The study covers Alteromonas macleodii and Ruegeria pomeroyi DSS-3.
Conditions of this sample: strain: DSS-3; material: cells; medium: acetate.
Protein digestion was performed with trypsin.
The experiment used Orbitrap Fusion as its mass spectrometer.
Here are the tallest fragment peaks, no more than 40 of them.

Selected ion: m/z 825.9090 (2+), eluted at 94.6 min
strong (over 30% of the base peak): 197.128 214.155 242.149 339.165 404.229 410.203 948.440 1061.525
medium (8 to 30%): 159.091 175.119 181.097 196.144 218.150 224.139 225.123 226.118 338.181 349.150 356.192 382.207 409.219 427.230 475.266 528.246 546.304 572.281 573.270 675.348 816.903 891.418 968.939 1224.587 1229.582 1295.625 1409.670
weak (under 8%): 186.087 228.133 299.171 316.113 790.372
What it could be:
* QLNAYLGTDEAAWAK: 99%
Modifications: none; From protein: S-formylglutathione hydrolase (SPO3829, Q5LLU2); Protein positions: 185-199
Peaks accounted for: 159.09 (immonium W), 186.09 (internal NA), 214.16 (a2), 218.15 (y2), 224.14 (b2-H2O), 225.12 (b2-NH3), 228.13 (internal LN), 242.15 (b2), 299.17 (internal LNA), 316.11 (internal DEA), 338.18 (b3-H2O), 339.17 (b3-NH3), 349.15 (internal NAY), 356.19 (b3), 404.23 (y3), 409.22 (b4-H2O), 410.20 (b4-NH3), 427.23 (b4), 475.27 (y4), 546.30 (y5), 572.28 (b5-H2O), 573.27 (b5-NH3), 675.35 (y6), 790.37 (y7), 816.90 (p-H2O^2), 891.42 (y8), 948.44 (y9), 1061.53 (y10), 1224.59 (y11), 1229.58 (b12-H2O), 1295.63 (y12), 1409.67 (y13)